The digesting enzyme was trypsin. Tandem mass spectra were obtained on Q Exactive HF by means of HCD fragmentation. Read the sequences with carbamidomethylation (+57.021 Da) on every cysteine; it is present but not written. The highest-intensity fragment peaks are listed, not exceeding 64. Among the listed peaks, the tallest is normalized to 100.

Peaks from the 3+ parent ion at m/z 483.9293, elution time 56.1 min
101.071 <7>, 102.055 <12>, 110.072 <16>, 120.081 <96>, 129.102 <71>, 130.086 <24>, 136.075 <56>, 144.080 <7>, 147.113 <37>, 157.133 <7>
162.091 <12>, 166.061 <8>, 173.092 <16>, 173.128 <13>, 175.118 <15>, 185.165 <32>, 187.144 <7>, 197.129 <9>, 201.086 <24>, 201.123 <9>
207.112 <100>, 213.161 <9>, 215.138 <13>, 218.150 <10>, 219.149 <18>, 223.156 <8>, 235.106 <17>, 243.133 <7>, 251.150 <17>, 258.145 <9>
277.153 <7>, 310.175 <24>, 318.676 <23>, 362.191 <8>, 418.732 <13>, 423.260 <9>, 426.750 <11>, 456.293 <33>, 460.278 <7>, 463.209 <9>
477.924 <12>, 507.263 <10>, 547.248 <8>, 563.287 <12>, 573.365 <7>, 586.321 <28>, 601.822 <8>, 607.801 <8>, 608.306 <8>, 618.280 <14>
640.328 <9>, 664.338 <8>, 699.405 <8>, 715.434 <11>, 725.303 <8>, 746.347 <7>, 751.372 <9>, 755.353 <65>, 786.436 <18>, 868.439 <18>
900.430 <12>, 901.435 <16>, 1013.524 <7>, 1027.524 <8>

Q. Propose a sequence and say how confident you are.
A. RKESYSIYIYK 99%

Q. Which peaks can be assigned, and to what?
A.
* 102.055 = imm. E
* 129.102 = y1-H2O+
* 130.086 = y1-NH3+
* 136.075 = imm. Y
* 147.113 = y1+
* 310.175 = y2+
* 423.260 = y3+
* 477.924 = parent-H2O+++
* 586.321 = y4+
* 664.338 = b5+
* 699.405 = y5+
* 751.372 = b6+
* 786.436 = y6+
* 1027.524 = b8+

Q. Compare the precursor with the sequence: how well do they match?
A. Compared with the calculated m/z (483.9294), the error amounts to -0.2 ppm.

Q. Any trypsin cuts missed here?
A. Count: 2. Location: after R1 and K2.

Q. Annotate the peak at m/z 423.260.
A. The peak at m/z 423.260 comes from y3+, that is, the last 3 residues (IYK), charge 1+.

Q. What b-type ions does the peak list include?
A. b5, b6 and b8.